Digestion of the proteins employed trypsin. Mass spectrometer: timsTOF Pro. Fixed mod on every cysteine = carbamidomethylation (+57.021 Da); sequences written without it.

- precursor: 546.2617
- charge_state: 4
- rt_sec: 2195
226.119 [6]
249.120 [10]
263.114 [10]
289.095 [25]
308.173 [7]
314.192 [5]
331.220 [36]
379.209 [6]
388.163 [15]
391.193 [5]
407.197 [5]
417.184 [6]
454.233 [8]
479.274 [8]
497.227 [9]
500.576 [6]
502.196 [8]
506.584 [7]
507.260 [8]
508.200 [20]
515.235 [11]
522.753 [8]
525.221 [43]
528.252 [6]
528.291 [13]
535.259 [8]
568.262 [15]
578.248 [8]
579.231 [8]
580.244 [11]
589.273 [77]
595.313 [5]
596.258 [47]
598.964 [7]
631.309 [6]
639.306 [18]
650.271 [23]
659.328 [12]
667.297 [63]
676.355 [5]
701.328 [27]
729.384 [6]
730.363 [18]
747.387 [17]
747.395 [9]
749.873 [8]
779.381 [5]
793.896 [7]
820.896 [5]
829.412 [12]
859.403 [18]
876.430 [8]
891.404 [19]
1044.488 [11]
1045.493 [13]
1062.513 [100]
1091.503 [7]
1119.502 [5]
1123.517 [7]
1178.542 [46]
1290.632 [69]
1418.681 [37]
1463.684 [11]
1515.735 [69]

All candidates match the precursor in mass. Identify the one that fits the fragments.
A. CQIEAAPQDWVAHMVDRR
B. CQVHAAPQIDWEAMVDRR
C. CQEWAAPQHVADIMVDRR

The answer is CQVHAAPQIDWEAMVDRR, option B.

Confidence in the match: 99%
Ions assigned: 226.119 (y5^3), 263.114 (b4^2), 289.095 (b2), 308.173 (internal VHA), 314.192 (y2-NH3), 331.220 (y2), 379.209 (internal VHAA), 388.163 (b3), 497.227 (a4), 508.200 (b4-NH3), 522.753 (y8-H2O^2), 525.221 (b4), 528.291 (y4-NH3), 568.262 (a5), 578.248 (b5-H2O), 579.231 (b5-NH3), 589.273 (y9^2), 596.258 (b5), 598.964 (y15^3), 639.306 (a6), 650.271 (b6-NH3), 659.328 (y5-NH3), 667.297 (b6), 676.355 (y5), 701.328 (y11-NH3^2), 729.384 (y6-H2O), 730.363 (y6-NH3), 747.395 (y6), 793.896 (y13^2), 820.896 (y14-NH3^2), 829.412 (y14^2), 859.403 (y7-NH3), 876.430 (y7), 1044.488 (y8-H2O), 1045.493 (y8-NH3), 1062.513 (y8), 1290.632 (y10), 1418.681 (y11), 1515.735 (y12)